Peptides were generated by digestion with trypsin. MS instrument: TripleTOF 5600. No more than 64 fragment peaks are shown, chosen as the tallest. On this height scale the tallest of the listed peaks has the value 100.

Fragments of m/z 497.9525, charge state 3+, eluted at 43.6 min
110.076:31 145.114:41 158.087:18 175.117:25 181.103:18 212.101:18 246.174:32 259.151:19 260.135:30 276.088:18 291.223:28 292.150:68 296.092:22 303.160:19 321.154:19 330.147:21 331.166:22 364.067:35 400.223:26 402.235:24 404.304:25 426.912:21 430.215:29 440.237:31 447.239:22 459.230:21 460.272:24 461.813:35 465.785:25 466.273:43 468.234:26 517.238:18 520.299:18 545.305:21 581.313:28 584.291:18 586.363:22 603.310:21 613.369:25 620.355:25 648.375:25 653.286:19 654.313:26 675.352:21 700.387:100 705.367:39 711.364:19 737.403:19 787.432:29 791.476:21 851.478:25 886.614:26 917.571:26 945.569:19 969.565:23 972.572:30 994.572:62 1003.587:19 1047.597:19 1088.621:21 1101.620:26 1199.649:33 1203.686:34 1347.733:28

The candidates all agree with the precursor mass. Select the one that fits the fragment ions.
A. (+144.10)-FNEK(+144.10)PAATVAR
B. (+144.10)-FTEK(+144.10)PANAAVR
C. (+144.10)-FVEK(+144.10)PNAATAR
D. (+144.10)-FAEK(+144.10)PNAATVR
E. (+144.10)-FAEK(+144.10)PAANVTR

Answer C: (+144.10)-FVEK(+144.10)PNAATAR. The b and y ion matches total 1 for A, 1 for B, 7 for C, 1 for D and 2 for E.

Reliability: 98%
Peak assignments: y1 = 175.117; y6 = 603.310; y7 = 700.387; y8 = 972.572; y9 = 1101.620; b3 = 520.299; b6 = 1003.587; y4-H2O = 400.223